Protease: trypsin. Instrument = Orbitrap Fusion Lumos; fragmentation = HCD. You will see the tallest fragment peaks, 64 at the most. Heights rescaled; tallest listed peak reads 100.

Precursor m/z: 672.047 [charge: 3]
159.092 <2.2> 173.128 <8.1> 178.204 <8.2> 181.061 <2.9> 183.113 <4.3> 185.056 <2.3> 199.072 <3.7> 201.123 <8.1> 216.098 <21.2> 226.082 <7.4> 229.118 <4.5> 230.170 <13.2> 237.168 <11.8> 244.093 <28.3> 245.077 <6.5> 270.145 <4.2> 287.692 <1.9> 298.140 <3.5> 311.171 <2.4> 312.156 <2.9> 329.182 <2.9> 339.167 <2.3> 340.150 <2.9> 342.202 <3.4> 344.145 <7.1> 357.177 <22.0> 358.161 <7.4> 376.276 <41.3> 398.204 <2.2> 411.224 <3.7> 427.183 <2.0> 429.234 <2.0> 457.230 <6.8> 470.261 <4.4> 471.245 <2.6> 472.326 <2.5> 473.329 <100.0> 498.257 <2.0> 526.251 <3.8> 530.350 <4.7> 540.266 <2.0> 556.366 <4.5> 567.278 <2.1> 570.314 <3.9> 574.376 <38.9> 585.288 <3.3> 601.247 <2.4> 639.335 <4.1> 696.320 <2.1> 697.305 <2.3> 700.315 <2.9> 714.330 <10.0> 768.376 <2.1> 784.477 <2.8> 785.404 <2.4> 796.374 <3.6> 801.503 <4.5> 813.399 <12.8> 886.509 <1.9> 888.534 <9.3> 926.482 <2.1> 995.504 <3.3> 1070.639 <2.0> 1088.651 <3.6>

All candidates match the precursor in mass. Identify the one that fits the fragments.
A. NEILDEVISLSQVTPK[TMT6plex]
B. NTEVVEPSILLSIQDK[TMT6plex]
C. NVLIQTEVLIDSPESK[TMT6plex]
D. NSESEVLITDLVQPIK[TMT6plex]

A = NEILDEVISLSQVTPK[TMT6plex].

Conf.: secure
Peaks accounted for: internal-IS-CO = 173.128, internal-IS-H2O = 183.113, internal-IS = 201.123, a2 = 216.098, b2-H2O = 226.082, internal-LD = 229.118, cleaved tag = 230.170, y2++ = 237.168, b2 = 244.093, internal-DE = 245.077, y3++ = 287.692, a3 = 329.182, b3-H2O = 339.167, b3-NH3 = 340.150, internal-ILD = 342.202, internal-DEV = 344.145, b3 = 357.177, internal-LDE = 358.161, y1 = 376.276, internal-EVIS = 429.234, internal-LDEV = 457.230, b4 = 470.261, internal-EILD = 471.245, y2 = 473.329, y3-H2O = 556.366, b5-H2O = 567.278, y3 = 574.376, b5 = 585.288, b6-H2O = 696.320, b6-NH3 = 697.305, b6 = 714.330, y5-NH3 = 784.477, a7 = 785.404, b7-NH3 = 796.374, y5 = 801.503, b7 = 813.399, y6 = 888.534, b8 = 926.482, b9-H2O = 995.504, y8-H2O = 1070.639, y8 = 1088.651